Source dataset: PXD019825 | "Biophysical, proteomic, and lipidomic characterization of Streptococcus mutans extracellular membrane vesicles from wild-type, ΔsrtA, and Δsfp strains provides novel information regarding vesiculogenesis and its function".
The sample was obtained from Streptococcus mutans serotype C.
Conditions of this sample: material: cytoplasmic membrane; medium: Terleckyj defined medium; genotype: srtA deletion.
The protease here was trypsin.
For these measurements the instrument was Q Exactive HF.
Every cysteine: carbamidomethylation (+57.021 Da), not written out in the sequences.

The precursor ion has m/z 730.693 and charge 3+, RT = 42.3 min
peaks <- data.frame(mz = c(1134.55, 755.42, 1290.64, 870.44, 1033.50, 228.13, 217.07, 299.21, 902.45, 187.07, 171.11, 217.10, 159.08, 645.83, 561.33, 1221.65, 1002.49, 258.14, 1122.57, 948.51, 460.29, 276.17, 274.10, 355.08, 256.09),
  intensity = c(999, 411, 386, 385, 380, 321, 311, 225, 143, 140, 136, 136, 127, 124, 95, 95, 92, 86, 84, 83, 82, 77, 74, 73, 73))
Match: GESLTSGEHAVSSPFSQVDKK (0.90)
PTMs: none; Chemical formula: C93H148N26O35; Bonds covered: 6 of 20; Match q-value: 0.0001; Protein: Beta-ketoacyl-[acyl-carrier-protein] synthase III (fabH, Q8DSN2); Location: 186-206; Species: Streptococcus mutans; Order taken from the database: G1-E2, T5-A10, P14-K21
Fragment annotation:
159.08 → a2
187.07 → b2
256.09 → b3-H2O
274.10 → b3
902.45 → y17++
948.51 → y8
1002.49 → y19++
1122.57 → y10
1221.65 → y11